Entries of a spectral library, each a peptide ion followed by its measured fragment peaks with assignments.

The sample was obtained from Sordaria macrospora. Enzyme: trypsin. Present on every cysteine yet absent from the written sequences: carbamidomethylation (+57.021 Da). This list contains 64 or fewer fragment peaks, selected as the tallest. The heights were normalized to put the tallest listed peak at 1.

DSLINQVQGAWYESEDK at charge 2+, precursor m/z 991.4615
147.113 | 0.060 y1
185.056 | 0.029 b2-H2O
199.180 | 0.031
203.066 | 0.092 b2
226.083 | 0.065
228.135 | 0.069 IN internal
243.109 | 0.280 NQ internal
262.140 | 0.181 y2
270.145 | 0.071
288.157 | 0.089 a3
293.112 | 0.020 YE internal
298.140 | 1.000 b3-H2O
301.841 | 0.021
316.150 | 0.682 b3
325.150 | 0.024
339.166 | 0.026
342.176 | 0.114 NQV internal
356.193 | 0.136 INQ internal
373.172 | 0.088 y3-H2O
391.184 | 0.052 y3
393.211 | 0.024
401.242 | 0.040 a4
426.180 | 0.024
429.234 | 0.199 b4
455.262 | 0.021 INQV internal
457.201 | 0.022
467.224 | 0.020
478.215 | 0.489 y4
508.239 | 0.025
523.215 | 0.031
525.269 | 0.029 b5-H2O
526.253 | 0.036 b5-NH3
543.276 | 0.087 b5
589.245 | 0.154 y5-H2O
598.297 | 0.026
607.256 | 0.337 y5
640.304 | 0.020
653.319 | 0.039 b6-H2O
654.312 | 0.166 b6-NH3
671.340 | 0.153 b6
753.374 | 0.116 b7-NH3
770.309 | 0.486
956.400 | 0.450 y7
1027.446 | 0.178 y8
1066.444 | 0.027 y9-H2O
1067.429 | 0.022 y9-NH3
1084.458 | 0.996 y9
1194.504 | 0.109 y10-H2O
1195.496 | 0.553 y10-NH3
1212.516 | 0.650 y10
1311.585 | 0.575 y11
1405.553 | 0.026
1422.595 | 0.089
1423.618 | 0.191
1439.616 | 0.111
1440.638 | 0.204
1519.648 | 0.076
1536.675 | 0.049
1537.641 | 0.121
1553.693 | 0.370 y13
1554.696 | 0.689 y13 iso1
1565.666 | 0.031
1613.794 | 0.032
1667.747 | 0.077
Certainty: 99%

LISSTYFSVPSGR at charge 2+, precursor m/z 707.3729
105.231 | 0.011
110.071 | 0.022
112.145 | 0.010
120.080 | 0.013 imm. F
126.450 | 0.019
126.480 | 0.022
136.076 | 0.029 imm. Y
157.060 | 0.013
175.119 | 0.052 y1
179.959 | 0.012
193.154 | 0.011
199.180 | 0.876 a2
201.123 | 0.031 IS internal
227.175 | 0.333 b2
240.099 | 0.015
258.109 | 0.076 SST-H2O internal
259.142 | 0.015
261.945 | 0.012
270.146 | 0.016
276.118 | 0.014 SST internal
296.196 | 0.019 b3-H2O
301.814 | 0.167
304.132 | 0.012
314.207 | 0.110 b3
319.172 | 0.028 y3
334.140 | 0.014
353.183 | 0.022
367.951 | 0.013
371.191 | 0.024 SVPS internal
394.175 | 0.015
399.199 | 0.109 y4-NH3
416.163 | 0.013
416.224 | 0.662 y4
421.173 | 0.050
439.182 | 0.024 SSTY internal
484.278 | 0.017 b5-H2O
515.296 | 0.123 y5
516.242 | 0.026
534.254 | 0.023
552.264 | 0.024
602.324 | 0.407 y6
749.250 | 0.013
749.392 | 0.620 y7
912.258 | 0.022
912.451 | 0.445 y8
1013.500 | 0.224 y9
1064.508 | 0.018
1100.535 | 0.221 y10
1151.533 | 0.108
1169.555 | 0.019 y11-H2O
1187.559 | 1.000 y11
Certainty: 99%

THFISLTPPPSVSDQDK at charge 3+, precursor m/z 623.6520
129.100 | 0.032
147.113 | 0.028 y1
167.118 | 0.024 PP-CO internal
173.129 | 0.015
185.094 | 0.010 PS internal
195.088 | 0.023
195.113 | 0.048 PP internal
197.417 | 0.016
222.088 | 0.010
239.114 | 0.143 b2
261.159 | 0.017 FI internal
262.140 | 0.014 y2
372.187 | 0.030 y3-H2O
373.172 | 0.032 y3-NH3
386.182 | 0.253 b3
390.199 | 0.042 y3
391.714 | 0.019 b7-H2O^2
398.218 | 0.013 HFI internal
438.210 | 0.094 y8^2
471.275 | 0.020 a4
486.221 | 0.014 PSVSD internal
499.267 | 0.110 b4
505.228 | 0.012 y4
526.258 | 0.012 y10-H2O^2
535.262 | 0.333 y10^2
568.288 | 0.090 b5-H2O
583.274 | 0.048 PPSVSD internal
586.300 | 0.095 b5
592.259 | 0.063 y5
653.373 | 0.017
663.364 | 0.012
669.338 | 0.044
671.390 | 0.014 a6
680.321 | 0.029
681.376 | 0.110 b6-H2O
687.349 | 0.034
691.322 | 0.063 y6
699.385 | 0.078 b6
729.309 | 0.040
738.396 | 0.019
756.408 | 0.057
760.337 | 0.012
764.402 | 0.057
772.433 | 0.029 a7
778.359 | 0.109 y7
782.419 | 0.281 b7-H2O
800.429 | 0.142 b7
826.359 | 0.071
844.368 | 0.028
845.393 | 0.010
857.404 | 0.044 y8-H2O
862.413 | 0.013
875.416 | 0.642 y8
923.412 | 0.032
941.425 | 0.012
954.452 | 0.048 y9-H2O
972.467 | 1.000 y9
1069.518 | 0.142 y10
Certainty: 99%